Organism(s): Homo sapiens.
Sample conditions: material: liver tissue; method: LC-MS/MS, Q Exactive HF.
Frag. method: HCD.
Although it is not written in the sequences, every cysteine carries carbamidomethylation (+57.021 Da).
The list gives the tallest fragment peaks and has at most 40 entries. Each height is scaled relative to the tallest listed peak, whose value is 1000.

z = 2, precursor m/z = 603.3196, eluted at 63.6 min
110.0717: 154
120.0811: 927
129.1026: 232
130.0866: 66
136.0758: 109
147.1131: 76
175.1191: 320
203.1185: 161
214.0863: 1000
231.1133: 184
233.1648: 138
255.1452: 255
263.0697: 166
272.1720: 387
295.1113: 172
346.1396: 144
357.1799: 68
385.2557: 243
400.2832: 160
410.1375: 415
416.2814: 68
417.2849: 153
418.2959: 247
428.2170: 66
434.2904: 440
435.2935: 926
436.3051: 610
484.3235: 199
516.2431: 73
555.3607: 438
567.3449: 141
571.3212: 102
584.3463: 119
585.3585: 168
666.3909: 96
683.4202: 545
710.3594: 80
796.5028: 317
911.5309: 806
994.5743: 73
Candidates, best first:
1. FM(ox)DLQAVLPR	high
Theoretical neutral mass: 1204.6274 Da
Error: -2.3 ppm
Intensity explained: 54%
From protein: Sigma intracellular receptor 2 (TMEM97, Q5BJF2)
Organism: Homo sapiens
Stretches of unproven order: F1-M2
Identified fragments:
110.0717: 154 = unassigned
120.0811: 927 = Imm-F
129.1026: 232 = unassigned
130.0866: 66 = unassigned
136.0758: 109 = unassigned
147.1131: 76 = unassigned
175.1191: 320 = y(1)
203.1185: 161 = unassigned
214.0863: 1000 = unassigned
231.1133: 184 = b(2)-CH4SO
233.1648: 138 = unassigned
255.1452: 255 = y(2)-NH3
263.0697: 166 = internal M(ox)D
272.1720: 387 = y(2)
295.1113: 172 = b(2)
346.1396: 144 = b(3)-CH4SO
357.1799: 68 = internal DLQ
385.2557: 243 = y(3)
400.2832: 160 = unassigned
410.1375: 415 = b(3)
416.2814: 68 = unassigned
417.2849: 153 = unassigned
418.2959: 247 = unassigned
428.2170: 66 = internal DLQA
434.2904: 440 = unassigned
435.2935: 926 = unassigned
436.3051: 610 = unassigned
484.3235: 199 = y(4)
516.2431: 73 = unassigned
555.3607: 438 = y(5)
567.3449: 141 = unassigned
571.3212: 102 = prec-CH4SO++
584.3463: 119 = unassigned
585.3585: 168 = unassigned
666.3909: 96 = y(6)-NH3
683.4202: 545 = y(6)
710.3594: 80 = unassigned
796.5028: 317 = y(7)
911.5309: 806 = y(8)
994.5743: 73 = y(9)-CH4SO